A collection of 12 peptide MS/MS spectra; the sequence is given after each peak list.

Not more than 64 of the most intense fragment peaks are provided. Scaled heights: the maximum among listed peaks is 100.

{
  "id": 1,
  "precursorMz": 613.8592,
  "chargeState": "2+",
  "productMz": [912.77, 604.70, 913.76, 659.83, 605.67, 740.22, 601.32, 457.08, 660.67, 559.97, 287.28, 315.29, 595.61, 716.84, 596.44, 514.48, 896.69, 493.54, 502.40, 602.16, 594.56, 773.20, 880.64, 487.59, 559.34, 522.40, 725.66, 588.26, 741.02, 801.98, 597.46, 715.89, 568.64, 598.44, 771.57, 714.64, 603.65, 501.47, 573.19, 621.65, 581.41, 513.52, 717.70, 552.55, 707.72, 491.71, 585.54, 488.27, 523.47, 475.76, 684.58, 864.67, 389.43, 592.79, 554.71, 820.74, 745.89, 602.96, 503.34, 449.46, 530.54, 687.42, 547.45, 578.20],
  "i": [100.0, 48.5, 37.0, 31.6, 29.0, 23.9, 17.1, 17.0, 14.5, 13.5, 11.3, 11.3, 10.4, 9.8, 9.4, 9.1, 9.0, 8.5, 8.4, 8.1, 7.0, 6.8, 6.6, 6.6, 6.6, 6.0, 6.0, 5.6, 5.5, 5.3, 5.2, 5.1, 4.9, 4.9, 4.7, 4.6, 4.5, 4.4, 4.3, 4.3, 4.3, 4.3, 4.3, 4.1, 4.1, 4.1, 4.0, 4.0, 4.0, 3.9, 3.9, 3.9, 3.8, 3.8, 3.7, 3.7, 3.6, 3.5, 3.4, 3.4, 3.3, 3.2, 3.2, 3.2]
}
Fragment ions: 389.43 -> y3 +VDR; 502.40 -> y4 +L; 714.64 -> y6 +VL; 912.77 -> y8 +PT; 457.08 -> y8++; 315.29 -> b4; 725.66 -> b8; 287.28 -> a4; 604.70 -> parent-H2O++; 503.34 -> y4 13C; 913.76 -> y8 13C
Possible sequences:
- SGGLPTVLLVDR [0.90]
Calculated mass: 1225.7030 Da; Explained intensity: 40%; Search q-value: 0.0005; Precursor neutral mass: 1225.704 Da

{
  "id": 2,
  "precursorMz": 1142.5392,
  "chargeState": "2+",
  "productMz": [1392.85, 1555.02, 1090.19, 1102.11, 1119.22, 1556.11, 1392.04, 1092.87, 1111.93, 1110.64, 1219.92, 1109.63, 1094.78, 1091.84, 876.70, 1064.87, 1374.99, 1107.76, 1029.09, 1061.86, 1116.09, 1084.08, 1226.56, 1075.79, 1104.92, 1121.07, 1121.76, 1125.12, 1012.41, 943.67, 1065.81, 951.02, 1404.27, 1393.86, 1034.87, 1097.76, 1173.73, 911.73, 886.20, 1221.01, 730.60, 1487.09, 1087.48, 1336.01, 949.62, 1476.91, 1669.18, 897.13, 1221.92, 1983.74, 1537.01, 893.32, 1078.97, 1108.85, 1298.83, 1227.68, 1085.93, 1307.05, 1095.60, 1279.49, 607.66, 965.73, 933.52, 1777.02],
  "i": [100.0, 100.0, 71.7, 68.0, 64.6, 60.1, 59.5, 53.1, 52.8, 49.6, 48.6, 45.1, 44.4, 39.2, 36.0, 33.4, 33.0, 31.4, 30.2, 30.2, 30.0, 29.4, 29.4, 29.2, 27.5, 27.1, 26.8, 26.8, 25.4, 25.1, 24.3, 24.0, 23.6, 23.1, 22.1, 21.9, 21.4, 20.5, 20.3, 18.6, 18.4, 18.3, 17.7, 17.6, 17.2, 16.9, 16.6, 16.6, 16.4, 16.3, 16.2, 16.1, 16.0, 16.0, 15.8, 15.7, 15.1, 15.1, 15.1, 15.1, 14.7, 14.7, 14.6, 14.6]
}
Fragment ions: 607.66 -> y5; 1034.87 -> y9; 1091.84 -> y10 +G; 1219.92 -> y12 +GA; 1392.04 -> y14 +GD; 1555.02 -> y15 +Y; 943.67 -> y18++ +M[Oxidation]AI; 1085.93 -> y21++ +NVA; 730.60 -> b7; 1537.01 -> y15-H2O; 876.70 -> b8-NH3; 933.52 -> b9-NH3; 1221.01 -> y12 13C; 1556.11 -> y15 13C
Possible sequences:
- NNVAM[Oxidation]AIYGDGAGNQGQLFEAK [0.90]
Calculated mass: 2283.0590 Da; Explained intensity: 25%; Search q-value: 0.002; Precursor neutral mass: 2283.064 Da

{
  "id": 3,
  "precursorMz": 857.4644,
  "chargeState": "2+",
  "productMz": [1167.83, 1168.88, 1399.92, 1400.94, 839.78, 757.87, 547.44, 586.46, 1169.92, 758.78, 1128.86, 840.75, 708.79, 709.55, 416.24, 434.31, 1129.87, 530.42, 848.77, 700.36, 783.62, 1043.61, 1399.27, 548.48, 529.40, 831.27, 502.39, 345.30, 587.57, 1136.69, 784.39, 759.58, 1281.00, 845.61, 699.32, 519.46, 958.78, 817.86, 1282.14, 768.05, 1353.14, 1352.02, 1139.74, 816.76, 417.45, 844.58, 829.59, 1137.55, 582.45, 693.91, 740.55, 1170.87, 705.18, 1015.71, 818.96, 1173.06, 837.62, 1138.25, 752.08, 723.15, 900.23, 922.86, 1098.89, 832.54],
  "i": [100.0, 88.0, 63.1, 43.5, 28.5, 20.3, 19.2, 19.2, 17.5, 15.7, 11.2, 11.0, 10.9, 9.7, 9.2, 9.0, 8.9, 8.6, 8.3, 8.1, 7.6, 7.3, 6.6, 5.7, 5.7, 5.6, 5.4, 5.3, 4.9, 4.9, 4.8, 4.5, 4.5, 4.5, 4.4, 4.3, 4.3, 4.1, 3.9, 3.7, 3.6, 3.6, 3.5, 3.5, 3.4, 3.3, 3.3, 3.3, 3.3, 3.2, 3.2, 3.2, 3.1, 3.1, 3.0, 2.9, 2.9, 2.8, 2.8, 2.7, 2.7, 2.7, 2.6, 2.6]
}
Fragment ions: 586.46 -> y5; 1167.83 -> y10; 1281.00 -> y11 +I; 1352.02 -> y12 +A; 434.31 -> b4; 547.44 -> b5 +I; 1015.71 -> b9; 1128.86 -> b10 +L; 345.30 -> b3-H2O; 416.24 -> b4-H2O; 529.40 -> b5-H2O; 530.42 -> b5-NH3; 740.55 -> b7-NH3; 519.46 -> a5; 848.77 -> parent-H2O++; 548.48 -> b5 13C; 587.57 -> y5 13C; 1129.87 -> b10 13C; 1168.88 -> y10 13C; 1282.14 -> y11 13C; 1353.14 -> y12 13C
Possible sequences:
- NFTAIPIEELPSNIR [0.90]
Calculated mass: 1712.9097 Da; Explained intensity: 48%; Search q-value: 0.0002; Precursor neutral mass: 1712.914 Da

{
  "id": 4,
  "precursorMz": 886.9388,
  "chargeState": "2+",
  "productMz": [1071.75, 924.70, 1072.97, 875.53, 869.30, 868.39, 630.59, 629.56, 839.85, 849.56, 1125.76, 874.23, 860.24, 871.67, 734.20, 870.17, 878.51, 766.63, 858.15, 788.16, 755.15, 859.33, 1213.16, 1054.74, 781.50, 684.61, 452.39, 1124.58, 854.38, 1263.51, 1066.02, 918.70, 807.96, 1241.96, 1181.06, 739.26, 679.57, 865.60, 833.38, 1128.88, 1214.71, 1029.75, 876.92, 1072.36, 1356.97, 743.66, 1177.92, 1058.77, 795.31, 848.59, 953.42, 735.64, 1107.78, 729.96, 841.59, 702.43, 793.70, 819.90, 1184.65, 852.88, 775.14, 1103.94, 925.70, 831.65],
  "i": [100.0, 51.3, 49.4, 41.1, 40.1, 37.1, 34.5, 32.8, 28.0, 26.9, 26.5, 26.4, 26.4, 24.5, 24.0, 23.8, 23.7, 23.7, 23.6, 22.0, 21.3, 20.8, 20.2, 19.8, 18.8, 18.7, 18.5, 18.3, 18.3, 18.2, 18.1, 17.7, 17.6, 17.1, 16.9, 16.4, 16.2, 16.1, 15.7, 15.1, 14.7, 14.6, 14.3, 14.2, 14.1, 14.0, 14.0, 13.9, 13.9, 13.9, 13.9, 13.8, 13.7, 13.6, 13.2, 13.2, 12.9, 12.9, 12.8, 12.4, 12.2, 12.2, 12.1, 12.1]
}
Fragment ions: 452.39 -> y4; 679.57 -> y7 +GGI; 766.63 -> y8 +S; 924.70 -> y10 +GT; 1071.75 -> y11 +F; 1184.65 -> y12 +I; 1241.96 -> y13 +G; 1356.97 -> y14 +D; 743.66 -> y15++ +E; 702.43 -> b7; 849.56 -> b8 +F; 684.61 -> b7-H2O; 831.65 -> b8-H2O; 925.70 -> y10 13C
Possible sequences:
- STVEDGIFGTSGGIGFTK [0.99]
Calculated mass: 1771.8628 Da; Explained intensity: 26%; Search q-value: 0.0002; Precursor neutral mass: 1771.863 Da

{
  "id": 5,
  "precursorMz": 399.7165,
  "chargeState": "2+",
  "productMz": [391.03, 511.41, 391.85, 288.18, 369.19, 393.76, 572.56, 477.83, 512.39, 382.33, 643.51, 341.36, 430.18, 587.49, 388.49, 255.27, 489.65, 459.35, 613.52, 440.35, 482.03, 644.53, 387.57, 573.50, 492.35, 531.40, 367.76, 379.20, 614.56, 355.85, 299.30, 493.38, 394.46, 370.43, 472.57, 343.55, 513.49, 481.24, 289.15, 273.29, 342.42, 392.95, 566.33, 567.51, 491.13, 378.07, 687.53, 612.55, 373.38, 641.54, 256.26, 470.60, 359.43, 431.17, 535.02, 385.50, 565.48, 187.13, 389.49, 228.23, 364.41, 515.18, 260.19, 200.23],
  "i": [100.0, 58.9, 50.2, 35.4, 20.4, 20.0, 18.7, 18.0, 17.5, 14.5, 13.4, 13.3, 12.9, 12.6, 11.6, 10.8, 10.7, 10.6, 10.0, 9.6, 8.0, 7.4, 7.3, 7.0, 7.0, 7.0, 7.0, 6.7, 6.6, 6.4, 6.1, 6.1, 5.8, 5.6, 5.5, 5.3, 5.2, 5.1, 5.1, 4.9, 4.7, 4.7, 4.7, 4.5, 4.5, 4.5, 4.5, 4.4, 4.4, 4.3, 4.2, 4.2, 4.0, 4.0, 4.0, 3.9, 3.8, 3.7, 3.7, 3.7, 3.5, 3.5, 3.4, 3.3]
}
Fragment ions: 369.19 -> y3 +PPR; 440.35 -> y4 +A; 511.41 -> y5 +A; 288.18 -> b2 +WT; 430.18 -> b4 +AA; 255.27 -> y2-NH3; 341.36 -> b3-H2O; 260.19 -> a2; 391.03 -> parent-H2O++; 431.17 -> b4 13C; 512.39 -> y5 13C
Possible sequences:
- WTAAPPR [0.90]
Calculated mass: 797.4184 Da; Explained intensity: 41%; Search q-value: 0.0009; Precursor neutral mass: 797.418 Da

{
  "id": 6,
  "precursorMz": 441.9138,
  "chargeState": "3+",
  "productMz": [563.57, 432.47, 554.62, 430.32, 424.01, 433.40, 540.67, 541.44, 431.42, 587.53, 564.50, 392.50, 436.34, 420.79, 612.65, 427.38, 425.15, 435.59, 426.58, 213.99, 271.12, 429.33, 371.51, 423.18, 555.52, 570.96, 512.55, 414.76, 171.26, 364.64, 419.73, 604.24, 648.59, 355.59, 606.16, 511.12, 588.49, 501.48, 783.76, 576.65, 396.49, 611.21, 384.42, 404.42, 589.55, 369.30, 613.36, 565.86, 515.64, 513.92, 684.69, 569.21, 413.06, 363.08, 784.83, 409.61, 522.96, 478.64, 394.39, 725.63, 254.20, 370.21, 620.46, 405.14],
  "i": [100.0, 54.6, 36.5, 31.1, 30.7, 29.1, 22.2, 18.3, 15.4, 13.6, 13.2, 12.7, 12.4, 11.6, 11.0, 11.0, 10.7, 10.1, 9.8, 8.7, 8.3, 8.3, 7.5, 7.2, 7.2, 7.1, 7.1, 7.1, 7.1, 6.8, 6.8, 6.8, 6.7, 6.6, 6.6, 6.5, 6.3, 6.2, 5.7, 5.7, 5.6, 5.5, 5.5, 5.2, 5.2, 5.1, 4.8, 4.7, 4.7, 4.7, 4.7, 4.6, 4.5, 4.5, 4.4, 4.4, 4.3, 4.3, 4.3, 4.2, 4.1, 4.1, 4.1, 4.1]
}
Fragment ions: 369.30 -> y3 +PPR; 563.57 -> y10++; 684.69 -> b6; 783.76 -> b7 +V; 392.50 -> b7++; 554.62 -> y10-H2O++; 213.99 -> b4++ or y4++; 426.58 -> b4 or y4; 436.34 -> parent-H2O+++
Possible sequences:
- VVVKEEVDGPPR [0.99]
Calculated mass: 1322.7194 Da; Explained intensity: 27%; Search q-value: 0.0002; Precursor neutral mass: 1322.720 Da

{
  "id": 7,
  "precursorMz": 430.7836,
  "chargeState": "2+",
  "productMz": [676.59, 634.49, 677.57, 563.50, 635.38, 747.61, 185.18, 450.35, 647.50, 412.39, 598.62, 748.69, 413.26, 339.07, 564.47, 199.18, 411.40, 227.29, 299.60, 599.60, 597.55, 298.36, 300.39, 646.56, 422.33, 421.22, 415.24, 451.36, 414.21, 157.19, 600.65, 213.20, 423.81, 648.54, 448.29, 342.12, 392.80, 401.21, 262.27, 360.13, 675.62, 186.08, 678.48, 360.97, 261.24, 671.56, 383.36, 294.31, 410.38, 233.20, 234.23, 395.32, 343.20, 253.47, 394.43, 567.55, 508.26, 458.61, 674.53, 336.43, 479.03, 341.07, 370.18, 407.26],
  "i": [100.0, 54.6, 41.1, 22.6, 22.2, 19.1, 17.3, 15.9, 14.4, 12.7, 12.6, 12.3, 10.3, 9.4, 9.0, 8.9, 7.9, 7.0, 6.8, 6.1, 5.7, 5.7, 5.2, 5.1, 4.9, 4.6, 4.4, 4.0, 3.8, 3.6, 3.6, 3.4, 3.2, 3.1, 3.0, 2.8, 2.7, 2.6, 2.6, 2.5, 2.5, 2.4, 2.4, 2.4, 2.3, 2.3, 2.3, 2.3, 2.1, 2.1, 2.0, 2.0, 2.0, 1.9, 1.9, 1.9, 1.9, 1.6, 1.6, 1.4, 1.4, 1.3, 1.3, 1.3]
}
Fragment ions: 294.31 -> y2 +FK; 450.35 -> y4 +GV; 563.50 -> y5 +I; 676.59 -> y6 +I; 339.07 -> y6++; 747.61 -> y7 +A; 185.18 -> b2 +IA; 298.36 -> b3 +I; 411.40 -> b4 +I; 567.55 -> b6 +GV; 157.19 -> a2; 451.36 -> y4 13C; 564.47 -> y5 13C; 677.57 -> y6 13C
Possible sequences:
- IAIIGVFK [0.99]
Calculated mass: 859.5531 Da; Explained intensity: 49%; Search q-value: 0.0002; Precursor neutral mass: 859.553 Da

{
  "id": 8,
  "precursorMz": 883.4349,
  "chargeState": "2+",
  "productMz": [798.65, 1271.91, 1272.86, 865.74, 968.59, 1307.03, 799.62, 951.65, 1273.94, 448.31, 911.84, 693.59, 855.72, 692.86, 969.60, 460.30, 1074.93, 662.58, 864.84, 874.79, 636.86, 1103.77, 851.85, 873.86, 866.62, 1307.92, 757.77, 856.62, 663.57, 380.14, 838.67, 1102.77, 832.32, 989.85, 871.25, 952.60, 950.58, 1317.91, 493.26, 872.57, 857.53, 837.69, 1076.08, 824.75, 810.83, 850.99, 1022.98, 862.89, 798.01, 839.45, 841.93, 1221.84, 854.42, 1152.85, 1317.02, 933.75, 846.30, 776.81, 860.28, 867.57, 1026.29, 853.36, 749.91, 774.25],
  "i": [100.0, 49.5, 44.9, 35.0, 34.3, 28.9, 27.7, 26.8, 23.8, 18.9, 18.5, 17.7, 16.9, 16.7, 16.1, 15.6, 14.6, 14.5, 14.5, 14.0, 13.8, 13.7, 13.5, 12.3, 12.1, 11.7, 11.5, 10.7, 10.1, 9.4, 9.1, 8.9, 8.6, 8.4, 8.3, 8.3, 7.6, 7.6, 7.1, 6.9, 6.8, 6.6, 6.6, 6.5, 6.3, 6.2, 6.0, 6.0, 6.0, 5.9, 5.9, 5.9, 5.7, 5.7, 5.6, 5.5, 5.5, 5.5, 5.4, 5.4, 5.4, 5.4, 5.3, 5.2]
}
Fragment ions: 460.30 -> y4; 798.65 -> y7 +PLQ; 911.84 -> y8 +I; 1074.93 -> y9 +Y; 1221.84 -> y10 +F; 855.72 -> b7; 968.59 -> b8 +I; 1307.03 -> b11 +PLQ; 837.69 -> b7-H2O; 838.67 -> b7-NH3; 950.58 -> b8-H2O; 951.65 -> b8-NH3; 874.79 -> parent-H2O++; 799.62 -> y7 13C; 856.62 -> b7 13C; 952.60 -> b8-NH3 13C; 969.60 -> b8 13C; 1076.08 -> y9 13C; 1307.92 -> b11 13C
Possible sequences:
- LNDSDFYIPLQPSEK [0.90]
Calculated mass: 1764.8570 Da; Explained intensity: 43%; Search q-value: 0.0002; Precursor neutral mass: 1764.855 Da

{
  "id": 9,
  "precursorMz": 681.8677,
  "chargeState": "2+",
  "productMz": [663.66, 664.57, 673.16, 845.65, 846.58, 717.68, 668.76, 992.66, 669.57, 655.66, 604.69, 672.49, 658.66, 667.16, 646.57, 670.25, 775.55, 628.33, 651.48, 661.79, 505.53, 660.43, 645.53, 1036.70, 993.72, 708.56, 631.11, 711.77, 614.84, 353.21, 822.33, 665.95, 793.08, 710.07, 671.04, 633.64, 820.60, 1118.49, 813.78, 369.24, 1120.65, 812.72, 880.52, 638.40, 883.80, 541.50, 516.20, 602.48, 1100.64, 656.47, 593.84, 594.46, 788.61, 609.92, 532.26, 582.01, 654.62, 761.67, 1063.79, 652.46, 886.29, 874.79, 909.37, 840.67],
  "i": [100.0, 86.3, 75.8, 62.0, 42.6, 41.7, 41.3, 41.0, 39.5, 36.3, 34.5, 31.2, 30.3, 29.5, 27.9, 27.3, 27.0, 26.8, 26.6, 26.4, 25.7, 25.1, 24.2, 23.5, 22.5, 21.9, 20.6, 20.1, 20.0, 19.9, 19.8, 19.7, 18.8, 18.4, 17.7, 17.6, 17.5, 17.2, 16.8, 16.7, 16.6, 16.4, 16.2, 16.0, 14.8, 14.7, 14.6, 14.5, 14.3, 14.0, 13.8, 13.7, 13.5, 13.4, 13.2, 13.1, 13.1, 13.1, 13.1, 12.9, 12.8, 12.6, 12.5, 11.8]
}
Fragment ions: 505.53 -> y5; 604.69 -> y6 +V; 717.68 -> y7 +I; 788.61 -> y8 +A; 845.65 -> y9 +G; 992.66 -> y10 +F; 1063.79 -> y11 +A; 646.57 -> b7; 840.67 -> b9-H2O; 673.16 -> parent-H2O++; 846.58 -> y9 13C; 993.72 -> y10 13C
Possible sequences:
- ELGAFGAIVEASAK [0.99]
Calculated mass: 1361.7191 Da; Explained intensity: 26%; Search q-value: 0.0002; Precursor neutral mass: 1361.721 Da

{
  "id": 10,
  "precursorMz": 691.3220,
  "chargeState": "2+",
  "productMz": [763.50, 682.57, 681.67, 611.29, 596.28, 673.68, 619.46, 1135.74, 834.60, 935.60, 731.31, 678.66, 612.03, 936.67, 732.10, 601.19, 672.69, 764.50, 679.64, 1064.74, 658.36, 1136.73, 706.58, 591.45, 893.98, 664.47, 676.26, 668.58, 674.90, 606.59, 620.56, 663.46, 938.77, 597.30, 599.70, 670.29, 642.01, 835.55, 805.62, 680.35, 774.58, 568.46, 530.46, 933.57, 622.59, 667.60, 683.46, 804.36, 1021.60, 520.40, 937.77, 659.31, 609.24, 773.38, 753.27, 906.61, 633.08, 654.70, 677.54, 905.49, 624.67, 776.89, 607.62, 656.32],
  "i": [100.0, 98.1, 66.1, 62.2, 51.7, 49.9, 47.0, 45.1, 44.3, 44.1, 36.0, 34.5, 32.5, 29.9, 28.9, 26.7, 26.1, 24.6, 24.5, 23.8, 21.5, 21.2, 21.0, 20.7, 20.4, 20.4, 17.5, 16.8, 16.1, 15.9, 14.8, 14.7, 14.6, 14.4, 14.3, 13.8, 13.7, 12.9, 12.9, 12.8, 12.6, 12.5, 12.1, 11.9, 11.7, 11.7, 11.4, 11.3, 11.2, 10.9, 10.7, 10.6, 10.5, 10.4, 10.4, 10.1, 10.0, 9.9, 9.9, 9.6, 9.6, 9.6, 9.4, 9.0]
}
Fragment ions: 706.58 -> y5; 763.50 -> y6 +G; 834.60 -> y7 +A; 935.60 -> y8 +T; 1064.74 -> y9 +E; 1135.74 -> y10 +A; 568.46 -> y10++; 642.01 -> y11++ +F; 530.46 -> b5-H2O; 520.40 -> a5; 619.46 -> y4 or b6; 682.57 -> parent-H2O++; 764.50 -> y6 13C; 835.55 -> y7 13C; 936.67 -> y8 13C; 1136.73 -> y10 13C
Possible sequences:
- VFAETAGSWEER [0.99]
Calculated mass: 1380.6310 Da; Explained intensity: 38%; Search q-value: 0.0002; Precursor neutral mass: 1380.629 Da

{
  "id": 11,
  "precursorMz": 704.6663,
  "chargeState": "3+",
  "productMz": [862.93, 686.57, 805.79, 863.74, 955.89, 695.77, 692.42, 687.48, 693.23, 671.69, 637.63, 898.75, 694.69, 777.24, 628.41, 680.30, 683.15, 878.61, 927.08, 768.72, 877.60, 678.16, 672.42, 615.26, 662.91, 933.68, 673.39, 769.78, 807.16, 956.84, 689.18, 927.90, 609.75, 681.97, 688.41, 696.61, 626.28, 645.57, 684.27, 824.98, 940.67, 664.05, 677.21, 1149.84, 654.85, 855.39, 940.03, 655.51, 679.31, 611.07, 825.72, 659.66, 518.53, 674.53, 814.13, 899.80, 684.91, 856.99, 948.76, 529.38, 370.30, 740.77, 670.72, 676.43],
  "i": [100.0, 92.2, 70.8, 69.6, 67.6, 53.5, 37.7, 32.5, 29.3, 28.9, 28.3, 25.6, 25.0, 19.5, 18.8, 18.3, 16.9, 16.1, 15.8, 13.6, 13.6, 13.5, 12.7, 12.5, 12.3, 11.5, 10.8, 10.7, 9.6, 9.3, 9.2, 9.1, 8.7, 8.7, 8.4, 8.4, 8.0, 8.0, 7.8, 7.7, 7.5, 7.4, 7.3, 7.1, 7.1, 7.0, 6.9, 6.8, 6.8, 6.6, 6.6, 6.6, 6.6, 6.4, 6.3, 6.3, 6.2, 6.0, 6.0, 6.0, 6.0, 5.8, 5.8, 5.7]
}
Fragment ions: 940.67 -> y8; 777.24 -> y14++; 805.79 -> y15++ +G; 862.93 -> y16++ +D; 898.75 -> y17++ +A; 927.08 -> y18++ +G; 955.89 -> y19++ +G; 628.41 -> b14-H2O++; 692.42 -> b15-H2O++; 637.63 -> b14++ or y19+++
Possible sequences:
- DSGGADGPVETVSTQQDIHAK [0.90]
Calculated mass: 2110.9767 Da; Explained intensity: 34%; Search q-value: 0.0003; Precursor neutral mass: 2110.977 Da

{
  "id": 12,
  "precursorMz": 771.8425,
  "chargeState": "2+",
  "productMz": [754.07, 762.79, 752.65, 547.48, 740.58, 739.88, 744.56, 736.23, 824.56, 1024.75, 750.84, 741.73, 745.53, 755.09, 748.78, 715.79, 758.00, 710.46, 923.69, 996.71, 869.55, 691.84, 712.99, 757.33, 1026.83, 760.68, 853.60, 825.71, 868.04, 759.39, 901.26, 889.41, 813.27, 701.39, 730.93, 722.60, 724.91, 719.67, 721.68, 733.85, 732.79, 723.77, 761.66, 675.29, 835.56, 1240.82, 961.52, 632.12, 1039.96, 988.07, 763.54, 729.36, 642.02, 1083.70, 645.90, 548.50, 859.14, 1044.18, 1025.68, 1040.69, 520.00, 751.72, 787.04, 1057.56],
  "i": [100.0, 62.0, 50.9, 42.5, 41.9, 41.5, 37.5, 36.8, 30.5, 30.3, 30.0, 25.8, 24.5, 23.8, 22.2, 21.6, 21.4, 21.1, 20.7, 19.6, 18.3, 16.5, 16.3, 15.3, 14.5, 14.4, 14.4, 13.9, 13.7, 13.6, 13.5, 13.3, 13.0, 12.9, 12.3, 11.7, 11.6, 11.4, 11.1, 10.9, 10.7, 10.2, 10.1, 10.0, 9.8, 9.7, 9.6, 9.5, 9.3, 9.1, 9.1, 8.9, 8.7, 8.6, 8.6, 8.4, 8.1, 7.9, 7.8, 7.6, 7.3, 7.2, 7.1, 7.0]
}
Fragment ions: 547.48 -> y7; 710.46 -> y8 +Y; 824.56 -> y9 +N; 923.69 -> y10 +V; 1024.75 -> y11 +T; 1240.82 -> y13 +SE; 719.67 -> b8; 996.71 -> b10 +NY; 1083.70 -> b11 +S; 762.79 -> parent-H2O++; 548.50 -> y7 13C; 825.71 -> y9 13C; 1025.68 -> y11 13C
Possible sequences:
- GGSTSETVNYSGGGGGR [0.90]
Calculated mass: 1541.6706 Da; Explained intensity: 24%; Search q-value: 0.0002; Precursor neutral mass: 1541.670 Da

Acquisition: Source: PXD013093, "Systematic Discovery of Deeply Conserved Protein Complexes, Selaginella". Organism(s): Selaginella moellendorffii. Co-fractionation mass spectrometry of a native protein extract from the spike moss Selaginella moellendorffii to discover conserved protein complexes. One extract from green tissue was separated by size exclusion chromatography and by a triple-column ion exchange series, and each fraction was analysed by LC-MS/MS. The peptides result from digestion with trypsin. Measured on Orbitrap Fusion Lumos. Fragment masses are of low resolution, good to about 0.5 m/z.